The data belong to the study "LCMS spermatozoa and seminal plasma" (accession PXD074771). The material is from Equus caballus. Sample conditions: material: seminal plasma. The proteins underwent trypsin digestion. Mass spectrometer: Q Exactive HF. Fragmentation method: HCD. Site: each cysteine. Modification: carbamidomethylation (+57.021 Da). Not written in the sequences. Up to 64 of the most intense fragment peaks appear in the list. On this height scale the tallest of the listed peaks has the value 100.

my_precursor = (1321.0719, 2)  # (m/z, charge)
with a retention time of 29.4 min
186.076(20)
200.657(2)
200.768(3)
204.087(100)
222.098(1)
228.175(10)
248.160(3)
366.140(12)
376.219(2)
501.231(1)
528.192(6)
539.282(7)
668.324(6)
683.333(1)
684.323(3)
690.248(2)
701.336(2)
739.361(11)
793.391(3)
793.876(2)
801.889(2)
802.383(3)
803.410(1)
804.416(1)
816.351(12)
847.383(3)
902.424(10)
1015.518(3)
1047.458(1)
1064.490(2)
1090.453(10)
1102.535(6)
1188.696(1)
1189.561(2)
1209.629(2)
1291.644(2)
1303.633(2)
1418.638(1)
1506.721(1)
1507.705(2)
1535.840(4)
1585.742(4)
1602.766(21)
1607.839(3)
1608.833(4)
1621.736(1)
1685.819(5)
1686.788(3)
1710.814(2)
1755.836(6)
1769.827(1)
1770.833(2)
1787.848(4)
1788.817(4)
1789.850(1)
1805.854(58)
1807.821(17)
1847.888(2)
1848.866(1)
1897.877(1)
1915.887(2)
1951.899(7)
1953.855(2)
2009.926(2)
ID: ALDN[Glycan:HexNAc2Hex3Fuc1]SSLYAEYQTK - 0.90
PTMs: an N-glycan of composition HexNAc2Hex3Fuc1 on N4; Molecular formula: C110H173N19O55; Error: -1.2 ppm; Precursor neutral mass: 2640.129 Da; Residues the ladder does not order: A1-L2, D3-N4, T13-K14
Peaks accounted for:
mz,ion
186.076,HexNAc-H2O
204.087,HexNAc
248.160,y2
366.140,HexHexNAc
376.219,y3
501.231,b5
528.192,Hex2HexNAc
539.282,y4
668.324,y5
683.333,b7-H2O
684.323,b7-NH3
701.336,b7
739.361,y6
801.889,Y0++
802.383,Y0++ M+1
847.383,b8-NH3
902.424,y7
1015.518,y8
1047.458,b10-NH3
1064.490,b10
1102.535,y9
1189.561,y10
1418.638,y12
1602.766,Y0
1805.854,Y1
1951.899,Y1+Fuc